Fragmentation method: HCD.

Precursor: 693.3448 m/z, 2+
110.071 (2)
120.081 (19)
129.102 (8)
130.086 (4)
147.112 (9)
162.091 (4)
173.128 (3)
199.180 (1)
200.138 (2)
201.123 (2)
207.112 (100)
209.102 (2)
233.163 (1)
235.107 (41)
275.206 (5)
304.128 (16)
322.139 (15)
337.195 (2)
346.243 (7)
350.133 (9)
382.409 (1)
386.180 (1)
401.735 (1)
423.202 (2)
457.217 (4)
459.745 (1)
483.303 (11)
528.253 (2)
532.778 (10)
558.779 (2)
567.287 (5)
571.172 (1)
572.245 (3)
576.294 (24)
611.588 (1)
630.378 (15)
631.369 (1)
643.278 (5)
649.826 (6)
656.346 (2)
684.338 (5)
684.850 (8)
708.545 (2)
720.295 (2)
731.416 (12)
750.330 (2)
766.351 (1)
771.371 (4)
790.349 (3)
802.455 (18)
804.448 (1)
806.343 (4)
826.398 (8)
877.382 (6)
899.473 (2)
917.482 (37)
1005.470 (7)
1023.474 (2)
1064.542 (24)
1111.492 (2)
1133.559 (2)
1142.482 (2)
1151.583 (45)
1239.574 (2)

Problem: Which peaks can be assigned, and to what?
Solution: [(147.112, "y1"), (275.206, "y2"), (346.243, "y3"), (483.303, "y4"), (630.378, "y5"), (731.416, "y6"), (802.455, "y7"), (401.735, "y7^2+"), (917.482, "y8"), (1064.542, "y9"), (532.778, "y9^2+"), (1151.583, "y10"), (576.294, "y10^2+"), (649.826, "y11^2+"), (235.107, "b2"), (322.139, "b3"), (1111.492, "b10"), (1239.574, "b11"), (129.102, "y1-18"), (130.086, "y1-17"), (899.473, "y8-18"), (1133.559, "y10-18"), (567.287, "y10-18^2+"), (304.128, "b3-18"), (207.112, "a2"), (684.338, "precursor-18^2+"), (200.138, "AK internal"), (209.102, "HA internal"), (337.195, "HAK internal"), (350.133, "SFD internal"), (386.180, "TFH internal"), (457.217, "ATFH internal"), (110.071, "immonium H"), (120.081, "immonium F")]

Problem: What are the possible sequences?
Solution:
1. SFSFDATFHAKK - 99%

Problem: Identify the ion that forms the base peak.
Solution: It is a2 at m/z 207.112: the first 2 residues (SF), charge 1+, minus CO.

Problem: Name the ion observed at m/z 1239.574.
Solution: At m/z 1239.574 the ion is b11, which denotes the first 11 residues (SFSFDATFHAK), charge 1+.

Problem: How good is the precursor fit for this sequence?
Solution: The error is -1.8 ppm relative to the theoretical m/z of 693.3461.

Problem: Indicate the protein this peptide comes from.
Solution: Caspase-3 (CASP3, P42574), residues 249 to 260.